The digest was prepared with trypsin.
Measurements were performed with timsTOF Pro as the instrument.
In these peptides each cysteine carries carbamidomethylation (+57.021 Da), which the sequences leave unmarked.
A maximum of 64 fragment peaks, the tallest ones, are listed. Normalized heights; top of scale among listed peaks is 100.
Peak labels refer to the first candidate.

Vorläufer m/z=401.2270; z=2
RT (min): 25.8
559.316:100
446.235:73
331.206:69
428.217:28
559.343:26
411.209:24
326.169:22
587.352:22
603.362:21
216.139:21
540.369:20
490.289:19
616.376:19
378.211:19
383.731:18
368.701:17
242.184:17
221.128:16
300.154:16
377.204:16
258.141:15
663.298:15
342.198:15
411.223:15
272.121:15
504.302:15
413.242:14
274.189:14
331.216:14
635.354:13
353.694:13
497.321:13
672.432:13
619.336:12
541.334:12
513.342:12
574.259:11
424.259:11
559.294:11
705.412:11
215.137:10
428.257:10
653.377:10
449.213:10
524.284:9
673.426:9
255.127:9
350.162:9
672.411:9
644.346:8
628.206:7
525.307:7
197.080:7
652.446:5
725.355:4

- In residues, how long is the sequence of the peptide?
  7 residues long.

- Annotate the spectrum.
  y2 +VR 274.189; y3 +G 331.206; y4 +D 446.235; y5 +L 559.316; y6 +L 672.411; y4-H2O 428.217; a2 215.137; DGV internal 272.121

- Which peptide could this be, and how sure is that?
  ELLDGVR
ID confidence: almost certain
Other possibilities: none found

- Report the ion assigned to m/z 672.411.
  Ion: y6. m/z: 672.411. Corresponds to the last 6 residues (LLDGVR), charge 1+.

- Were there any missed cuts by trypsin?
  No, none.

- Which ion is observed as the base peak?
  The ion at m/z 559.316 is y5, corresponding to the last 5 residues (LDGVR), charge 1+.

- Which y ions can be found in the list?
  y2, y3, y4, y5 and y6.